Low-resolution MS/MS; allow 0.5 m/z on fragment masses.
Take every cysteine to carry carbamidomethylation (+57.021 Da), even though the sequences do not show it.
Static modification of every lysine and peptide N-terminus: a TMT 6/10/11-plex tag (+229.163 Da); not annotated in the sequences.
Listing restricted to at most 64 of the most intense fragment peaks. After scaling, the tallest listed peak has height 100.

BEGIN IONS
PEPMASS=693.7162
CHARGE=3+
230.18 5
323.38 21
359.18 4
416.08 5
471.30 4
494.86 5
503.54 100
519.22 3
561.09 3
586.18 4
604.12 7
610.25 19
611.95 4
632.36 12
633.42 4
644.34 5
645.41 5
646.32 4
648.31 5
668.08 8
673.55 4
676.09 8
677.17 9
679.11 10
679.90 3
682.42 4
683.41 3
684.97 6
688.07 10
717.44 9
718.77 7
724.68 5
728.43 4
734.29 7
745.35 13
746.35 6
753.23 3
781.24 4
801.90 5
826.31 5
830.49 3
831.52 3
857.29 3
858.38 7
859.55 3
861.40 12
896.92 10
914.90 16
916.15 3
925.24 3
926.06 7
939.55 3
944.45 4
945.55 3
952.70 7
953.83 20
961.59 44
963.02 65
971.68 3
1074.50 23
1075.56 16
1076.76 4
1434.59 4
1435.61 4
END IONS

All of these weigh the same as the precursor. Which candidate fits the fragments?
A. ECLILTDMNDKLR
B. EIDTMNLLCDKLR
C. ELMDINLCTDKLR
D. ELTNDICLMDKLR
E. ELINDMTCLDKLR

ECLILTDMNDKLR, option A.

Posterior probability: 0.99
Matched peaks:
- y3 2+, 323.38
- b1, 359.18
- b6-H2O 2+, 471.30
- y6 2+, 503.54
- b2, 519.22
- b3, 632.36
- b3 isotope, 633.42
- y9 2+, 668.08
- precursor-H2O 3+, 688.07
- a4, 717.44
- b4, 745.35
- b4 isotope, 746.35
- b5, 858.38
- b5 isotope, 859.55
- y12 2+, 861.40
- b11 2+, 896.92
- b7, 1074.50
- b7 isotope, 1075.56
- b10, 1434.59
- b10 isotope, 1435.61